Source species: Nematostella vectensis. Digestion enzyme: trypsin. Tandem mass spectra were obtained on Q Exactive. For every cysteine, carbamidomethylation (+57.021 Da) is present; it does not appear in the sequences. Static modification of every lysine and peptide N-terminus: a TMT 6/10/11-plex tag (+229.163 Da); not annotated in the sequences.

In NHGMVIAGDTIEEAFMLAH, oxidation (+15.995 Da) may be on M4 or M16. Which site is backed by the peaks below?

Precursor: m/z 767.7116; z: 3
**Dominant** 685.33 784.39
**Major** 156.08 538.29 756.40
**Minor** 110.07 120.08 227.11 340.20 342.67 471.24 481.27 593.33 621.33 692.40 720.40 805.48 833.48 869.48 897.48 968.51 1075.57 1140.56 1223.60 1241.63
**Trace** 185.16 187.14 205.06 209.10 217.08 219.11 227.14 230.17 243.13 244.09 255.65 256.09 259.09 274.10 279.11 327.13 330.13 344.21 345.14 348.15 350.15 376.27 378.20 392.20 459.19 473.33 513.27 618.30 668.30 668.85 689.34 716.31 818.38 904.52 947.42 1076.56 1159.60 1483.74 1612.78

A fit to b4 at 685.33, b5 at 784.39 and b6 at 897.48 is obtained with M4 and not with M16. The modification is on M4: NHGM(+15.99)VIAGDTIEEAFMLAH.

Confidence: high
Assigned peaks: [(156.08, "y1"), (227.11, "y2"), (340.20, "y3"), (471.24, "y4"), (618.30, "y5"), (689.34, "y6"), (818.38, "y7"), (947.42, "y8"), (344.21, "b1"), (481.27, "b2"), (538.29, "b3"), (685.33, "b4"), (784.39, "b5"), (897.48, "b6"), (968.51, "b7"), (513.27, "b8^2"), (1140.56, "b9"), (1483.74, "b12"), (1612.78, "b13"), (209.10, "y2-18"), (621.33, "b4-64"), (668.30, "b4-17"), (720.40, "b5-64"), (833.48, "b6-64"), (904.52, "b7-64"), (1076.56, "b9-64"), (1223.60, "b10-18"), (668.85, "b11-18^2"), (756.40, "a5"), (869.48, "a6"), (205.06, "GM(+15.99) internal"), (217.08, "DT internal"), (219.11, "AF internal"), (243.13, "IE internal"), (244.09, "AGD internal"), (256.09, "GDT-18 internal"), (259.09, "EE internal"), (274.10, "GDT internal"), (279.11, "FM internal"), (330.13, "EEA internal"), (345.14, "AGDT internal"), (348.15, "EAF internal"), (350.15, "AFM internal"), (392.20, "FML internal"), (110.07, "H immonium"), (120.08, "F immonium"), (230.17, "whole tag")]